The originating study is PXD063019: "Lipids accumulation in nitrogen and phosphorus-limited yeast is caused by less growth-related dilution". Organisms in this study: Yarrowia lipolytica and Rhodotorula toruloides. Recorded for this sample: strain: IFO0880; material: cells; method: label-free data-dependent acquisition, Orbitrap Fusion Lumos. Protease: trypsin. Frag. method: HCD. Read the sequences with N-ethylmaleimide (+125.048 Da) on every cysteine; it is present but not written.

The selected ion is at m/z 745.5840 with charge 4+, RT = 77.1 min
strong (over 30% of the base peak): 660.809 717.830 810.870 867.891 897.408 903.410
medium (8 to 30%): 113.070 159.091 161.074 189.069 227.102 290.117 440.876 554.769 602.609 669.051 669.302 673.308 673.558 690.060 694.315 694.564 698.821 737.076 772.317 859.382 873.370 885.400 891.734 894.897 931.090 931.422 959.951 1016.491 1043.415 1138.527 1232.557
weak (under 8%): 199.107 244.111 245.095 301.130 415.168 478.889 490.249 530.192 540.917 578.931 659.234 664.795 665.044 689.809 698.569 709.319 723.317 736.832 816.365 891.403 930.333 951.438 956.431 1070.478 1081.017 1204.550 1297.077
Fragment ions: y23 3+ 897.408; y11 2+ 660.809; y15 2+ 903.410; y14 2+ 867.891; y12 2+ 717.830; y13 2+ 810.870; y16 2+ 959.951; y24 3+ isotope 931.422; y23 4+ isotope 673.558; y21 2+ 1232.557; a2 161.074; b3 290.117; b2 189.069; y23 4+ 673.308; Imm-W 159.091; y9 2+ 554.769; y24 3+ 931.090; y11 3+ 440.876; b10-H2O 1043.415; y15-NH3 2+ 894.897; y14-NH3 2+ 859.382; y19 2+ 1138.527; PE internal 227.102; y17 2+ 1016.491; y15 3+ 602.609; y24 4+ isotope 698.821; PEGMD internal 530.192; b9-H2O 930.333; y22 2+ 1297.077; TP internal 199.107; y18 2+ 1081.017; y14 3+ 578.931; PEGMDE internal 659.234; y12 3+ 478.889; y24 4+ 698.569; y8 2+ 490.249; NW internal 301.130; y12-NH3 2+ 709.319; y16-NH3 2+ 951.438; y13 3+ 540.917
Assignment: GMTPEGMDELLANWNPDEHEGMPRPR
Confidence: very strong, 99%
Modifications: none
Calculated monoisotopic mass: 2978.3109 Da
Precursor mass error: -1.4 ppm
Backbone bonds with an ion: 15 of 25
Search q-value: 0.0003
Observed mass: 2978.307 Da
Order not fixed by the main ion series: G1-M2, G6-M7, P16-D17, H19-R26